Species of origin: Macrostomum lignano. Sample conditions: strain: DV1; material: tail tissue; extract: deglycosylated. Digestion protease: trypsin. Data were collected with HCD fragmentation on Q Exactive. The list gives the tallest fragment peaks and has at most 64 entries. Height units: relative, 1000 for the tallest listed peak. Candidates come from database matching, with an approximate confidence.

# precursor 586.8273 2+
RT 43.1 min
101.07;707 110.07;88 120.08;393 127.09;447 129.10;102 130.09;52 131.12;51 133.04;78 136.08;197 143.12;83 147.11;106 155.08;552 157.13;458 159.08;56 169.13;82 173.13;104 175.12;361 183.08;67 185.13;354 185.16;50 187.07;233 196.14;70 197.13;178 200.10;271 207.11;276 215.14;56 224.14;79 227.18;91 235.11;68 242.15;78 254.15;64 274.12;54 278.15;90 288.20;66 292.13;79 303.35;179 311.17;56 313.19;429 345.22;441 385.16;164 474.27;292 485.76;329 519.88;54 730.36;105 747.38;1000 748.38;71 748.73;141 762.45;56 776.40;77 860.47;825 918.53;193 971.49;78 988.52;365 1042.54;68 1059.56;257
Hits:
  IAQLC[+57.0215]LEGLR (0.99)
Molecular formula: C50H89N15O15S
Theoretical neutral mass: 1171.6383 Da
Precursor neutral mass: 1171.640 Da
Residues whose order the peaks leave open: C5-L6
Peak labels:
101.07;707(Imm-Q) 110.07;88(?) 120.08;393(?) 127.09;447(?) 129.10;102(?) 130.09;52(?) 131.12;51(?) 133.04;78(Imm-C(cam)) 136.08;197(?) 143.12;83(?) 147.11;106(?) 155.08;552(?) 157.13;458(a2) 159.08;56(int. EG-CO) 169.13;82(?) 173.13;104(?) 175.12;361(y1) 183.08;67(?) 185.13;354(b2) 185.16;50(?) 187.07;233(int. EG) 196.14;70(?) 197.13;178(?) 200.10;271(int. AQ) 207.11;276(?) 215.14;56(?) 224.14;79(?) 227.18;91(?) 235.11;68(?) 242.15;78(int. QL) 254.15;64(?) 274.12;54(int. LC[+57.0215]) 278.15;90(?) 288.20;66(y2) 292.13;79(?) 303.35;179(?) 311.17;56(?) 313.19;429(b3) 345.22;441(y3) 385.16;164(?) 474.27;292(y4) 485.76;329(y8-H2O++) 519.88;54(?) 730.36;105(y6-NH3) 747.38;1000(y6) 748.38;71(?) 748.73;141(?) 762.45;56(?) 776.40;77(?) 860.47;825(y7) 918.53;193(?) 971.49;78(y8-NH3) 988.52;365(y8) 1042.54;68(y9-NH3) 1059.56;257(y9)